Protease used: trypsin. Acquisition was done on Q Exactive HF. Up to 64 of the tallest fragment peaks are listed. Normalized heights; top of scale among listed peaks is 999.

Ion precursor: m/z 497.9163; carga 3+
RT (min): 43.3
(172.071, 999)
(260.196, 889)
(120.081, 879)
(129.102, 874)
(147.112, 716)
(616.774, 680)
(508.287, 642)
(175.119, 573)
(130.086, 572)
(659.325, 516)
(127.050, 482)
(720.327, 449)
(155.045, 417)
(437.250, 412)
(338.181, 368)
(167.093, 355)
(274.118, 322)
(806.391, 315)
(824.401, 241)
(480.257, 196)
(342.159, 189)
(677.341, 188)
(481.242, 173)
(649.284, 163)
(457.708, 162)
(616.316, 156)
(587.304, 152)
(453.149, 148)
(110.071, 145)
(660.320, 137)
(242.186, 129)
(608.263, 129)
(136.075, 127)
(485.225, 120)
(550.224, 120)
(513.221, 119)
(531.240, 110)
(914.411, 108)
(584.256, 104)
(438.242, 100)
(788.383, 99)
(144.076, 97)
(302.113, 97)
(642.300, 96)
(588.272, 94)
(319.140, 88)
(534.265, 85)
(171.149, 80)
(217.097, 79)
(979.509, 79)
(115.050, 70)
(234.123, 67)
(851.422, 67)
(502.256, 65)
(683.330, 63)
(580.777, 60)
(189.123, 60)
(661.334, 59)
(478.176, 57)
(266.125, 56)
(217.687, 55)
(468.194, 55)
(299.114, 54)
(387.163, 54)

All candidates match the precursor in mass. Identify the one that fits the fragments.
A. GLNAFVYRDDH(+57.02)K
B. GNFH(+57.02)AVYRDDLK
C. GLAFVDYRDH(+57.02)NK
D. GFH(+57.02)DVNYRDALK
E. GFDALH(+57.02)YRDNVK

Chosen: B (GNFH(+57.02)AVYRDDLK).

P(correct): 90%
Interpreted peaks: b2 = 172.071, y2 = 260.196, immonium F = 120.081, y1-H2O = 129.102, y1 = 147.112, b10^2 = 616.774, y1-NH3 = 130.086, b2-NH3 = 155.045, y9^2 = 587.304, immonium H = 110.071, y2-H2O = 242.186, b10-NH3^2 = 608.263, immonium Y = 136.075, a4 = 485.225, int YRDD = 550.224, b4 = 513.221, b5 = 584.256, a2 = 144.076, b3-NH3 = 302.113, b3 = 319.140, int VYRD = 534.265, b6 = 683.330, int H(+57.02)A = 266.125, int RDD = 387.163